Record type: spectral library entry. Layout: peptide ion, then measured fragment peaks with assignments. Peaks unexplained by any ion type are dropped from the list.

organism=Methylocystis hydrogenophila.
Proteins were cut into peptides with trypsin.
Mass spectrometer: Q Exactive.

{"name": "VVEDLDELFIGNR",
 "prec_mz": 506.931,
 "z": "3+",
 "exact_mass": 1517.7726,
 "peaks": [[120.081, 1.00, "imm(F)"], [158.092, 0.05, "y1-NH3"], [171.149, 0.27, "a2"], [175.119, 0.18, "y1"], [199.144, 0.15, "b2"], [201.124, 0.05, "internal-VE-CO"], [229.118, 0.09, "internal-VE"], [233.165, 0.20, "internal-LF-CO"], [245.077, 0.16, "internal-ED"], [261.160, 0.06, "internal-LF"], [272.135, 0.04, "y2-NH3"], [289.161, 0.04, "y2"], [328.188, 0.05, "b3"], [329.157, 0.09, "y3-NH3"], [340.150, 0.03, "internal-EDL-H2O"], [344.145, 0.13, "internal-VED"], [346.183, 0.80, "y3"], [358.161, 0.11, "internal-EDL"], [442.241, 0.04, "y4-NH3"], [443.210, 0.09, "b4"], [457.230, 0.09, "internal-VEDL"], [459.268, 0.78, "y4"], [473.189, 0.11, "internal-EDLD"], [556.298, 0.06, "b5"], [589.304, 0.05, "y5-NH3"], [606.336, 0.81, "y5"], [671.325, 0.11, "b6"], [719.422, 0.14, "y6"], [848.460, 0.04, "y7"], [963.497, 0.06, "y8"]]}
Estimated confidence: 99%

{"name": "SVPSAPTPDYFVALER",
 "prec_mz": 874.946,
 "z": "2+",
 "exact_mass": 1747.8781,
 "peaks": [[136.077, 0.02, "imm(Y)"], [157.097, 0.05, "internal-PS-CO"], [159.113, 0.08, "a2"], [167.082, 0.17, "internal-PS-H2O"], [169.099, 0.02, "b2-H2O"], [171.113, 0.07, "internal-VA"], [175.119, 0.07, "y1"], [181.099, 0.01, "internal-PT-H2O"], [185.092, 0.12, "internal-PS"], [187.108, 0.04, "b2"], [199.108, 0.09, "internal-PT"], [238.119, 0.46, "internal-PSA-H2O"], [256.129, 0.27, "internal-PSA"], [304.165, 0.02, "y2"], [353.181, 0.04, "b4-H2O"], [424.219, 0.07, "b5-H2O"], [442.228, 0.04, "b5"], [454.231, 0.07, "internal-PSAPT"], [488.285, 0.05, "y4"], [555.285, 0.18, "y9++"], [587.352, 0.04, "y5"], [596.807, 0.03, "y10-H2O++"], [605.812, 0.04, "y10++"], [645.331, 0.04, "y11-H2O++"], [654.336, 0.16, "y11++"], [680.856, 0.01, "y12-H2O++"], [689.853, 0.17, "y12++"], [734.423, 0.03, "y6"], [772.892, 0.08, "y14-H2O++"], [781.896, 0.51, "y14++"], [897.484, 0.11, "y7"], [1012.518, 0.03, "y8"], [1109.562, 0.45, "y9"], [1210.608, 0.08, "y10"], [1289.664, 0.04, "y11-H2O"], [1290.647, 0.03, "y11-NH3"], [1307.664, 1.00, "y11"], [1378.701, 0.08, "y12"], [1465.735, 0.09, "y13"], [1562.783, 0.08, "y14"]]}
Estimated confidence: 99%

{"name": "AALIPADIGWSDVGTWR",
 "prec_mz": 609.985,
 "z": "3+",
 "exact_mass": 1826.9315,
 "peaks": [[159.092, 0.95, "imm(W)"], [175.119, 0.30, "y1"], [256.166, 1.00, "b3"], [284.124, 0.63, "internal-PAD"], [397.208, 0.18, "internal-IPAD"], [519.268, 0.66, "y4"], [618.338, 0.40, "y5"], [715.363, 0.17, "y6-H2O"], [730.351, 0.19, "y13++"], [733.361, 0.42, "y6"], [820.391, 0.60, "y7"], [1006.463, 0.23, "y8"], [1063.500, 0.57, "y9"]]}
Estimated confidence: 99%